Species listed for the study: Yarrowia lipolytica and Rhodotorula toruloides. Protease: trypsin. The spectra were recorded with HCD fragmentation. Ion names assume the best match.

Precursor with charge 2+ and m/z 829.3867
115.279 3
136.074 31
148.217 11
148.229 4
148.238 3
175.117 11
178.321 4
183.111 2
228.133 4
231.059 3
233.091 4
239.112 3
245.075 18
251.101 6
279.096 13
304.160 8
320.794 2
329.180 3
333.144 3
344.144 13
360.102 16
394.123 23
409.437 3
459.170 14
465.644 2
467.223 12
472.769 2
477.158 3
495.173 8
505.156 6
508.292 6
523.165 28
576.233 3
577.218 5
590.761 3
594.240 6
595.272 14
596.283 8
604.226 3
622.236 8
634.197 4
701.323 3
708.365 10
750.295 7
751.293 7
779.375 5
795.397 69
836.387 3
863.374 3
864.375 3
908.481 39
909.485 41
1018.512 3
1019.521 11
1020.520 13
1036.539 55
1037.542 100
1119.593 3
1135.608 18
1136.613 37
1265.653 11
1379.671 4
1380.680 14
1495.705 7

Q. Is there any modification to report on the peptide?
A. No, none.

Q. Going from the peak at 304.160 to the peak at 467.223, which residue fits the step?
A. A difference of 163.063 is observed; it matches tyrosine (Y), residue mass 163.063.

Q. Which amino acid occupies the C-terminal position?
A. R = arginine.

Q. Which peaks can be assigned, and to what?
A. {"795.397": "y(6)", "1036.539": "y(8)", "909.485": "y(7) 13C", "908.481": "y(7)", "136.074": "imm Y", "523.165": "b(4)", "394.123": "b(3)", "1135.608": "y(9)", "245.075": "internal DE", "360.102": "internal DDE", "459.170": "internal DDEV", "1020.520": "y(8)-NH3 13C", "344.144": "internal DEV", "279.096": "b(2)", "467.223": "y(3)", "175.117": "y(1)", "1019.521": "y(8)-NH3", "708.365": "y(5)", "495.173": "a(4)", "622.236": "b(5)", "304.160": "y(2)", "750.295": "b(6)", "594.240": "a(5)", "505.156": "b(4)-H2O", "251.101": "a(2)", "1379.671": "y(11)", "228.133": "internal VQ", "604.226": "b(5)-H2O", "231.059": "internal DD", "864.375": "b(7) 13C", "863.374": "b(7)", "329.180": "internal QIS"}

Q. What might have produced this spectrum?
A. YDDEVQISLQYER (99%)

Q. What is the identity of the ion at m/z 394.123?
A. Identity of m/z 394.123: b(3) - the first 3 residues (YDD), charge 1+.

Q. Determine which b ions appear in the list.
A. b2, b3, b4, b5, b6 and b7.

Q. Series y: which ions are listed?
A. y1, y2, y3, y5, y6, y7, y8, y9 and y11.

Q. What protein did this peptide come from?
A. Survival factor 1 (Rt10032_c06g2700, A0A511KEA1, Rhodotorula toruloides), residues 134 to 146; it is shared, with other genes numbering 2.